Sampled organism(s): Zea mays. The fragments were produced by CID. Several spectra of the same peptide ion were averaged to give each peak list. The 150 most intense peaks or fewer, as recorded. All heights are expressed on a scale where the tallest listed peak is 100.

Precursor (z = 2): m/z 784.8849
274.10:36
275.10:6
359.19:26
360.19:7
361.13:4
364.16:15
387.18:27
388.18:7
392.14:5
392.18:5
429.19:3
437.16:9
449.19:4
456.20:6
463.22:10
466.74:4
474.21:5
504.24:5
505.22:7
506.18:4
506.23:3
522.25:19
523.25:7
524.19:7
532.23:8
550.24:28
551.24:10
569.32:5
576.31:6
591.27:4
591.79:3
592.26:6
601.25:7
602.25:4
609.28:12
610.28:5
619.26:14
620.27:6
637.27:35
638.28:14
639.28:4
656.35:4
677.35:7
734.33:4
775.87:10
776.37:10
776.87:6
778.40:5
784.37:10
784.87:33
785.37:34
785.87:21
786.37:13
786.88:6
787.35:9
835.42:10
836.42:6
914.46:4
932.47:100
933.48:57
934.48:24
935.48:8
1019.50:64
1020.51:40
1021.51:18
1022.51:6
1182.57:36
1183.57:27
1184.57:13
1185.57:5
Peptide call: TGDIYSPGTTLVGC(cam)K
Certainty: 99%
Other contenders: nothing close
Mods: carbamidomethylation on C14
Formula: C67H109N17O24S
Calculated mass: 1567.7552 Da
Intensity explained: 89%
Cleavages seen: 10 of 14
Residues the ladder does not order: T1-D3, G13-K15
Interpreted peaks: 274.10 b3; 275.10 b3 iso1; 359.19 a4; 360.19 a4 iso1; 364.16 y3; 387.18 b4; 388.18 b4 iso1; 392.18 internal DIY; 449.19 internal GDIY; 463.22 y4; 466.74 y9^2; 522.25 a5; 523.25 a5 iso1; 532.23 b5-H2O; 550.24 b5; 551.24 b5 iso1; 569.32 internal PGTTLV; 576.31 y5; 591.79 y11^2; 609.28 a6; 610.28 a6 iso1; 619.26 b6-H2O; 620.27 b6-H2O iso1; 637.27 b6; 638.28 b6 iso1; 639.28 b6 iso2; 677.35 y6; 734.33 b7; 775.87 p-H2O^2; 776.37 p-H2O^2 iso1; 776.87 p-H2O^2 iso2; 778.40 y7; 784.87 p^2; 785.37 p^2 iso1; 785.87 p^2 iso2; 786.37 p^2 iso3; 835.42 y8; 836.42 y8 iso1; 914.46 y9-H2O; 932.47 y9; 933.48 y9 iso1; 934.48 y9 iso2; 935.48 y9 iso3; 1019.50 y10; 1020.51 y10 iso1; 1021.51 y10 iso2; 1022.51 y10 iso3; 1182.57 y11; 1183.57 y11 iso1; 1184.57 y11 iso2; 1185.57 y11 iso3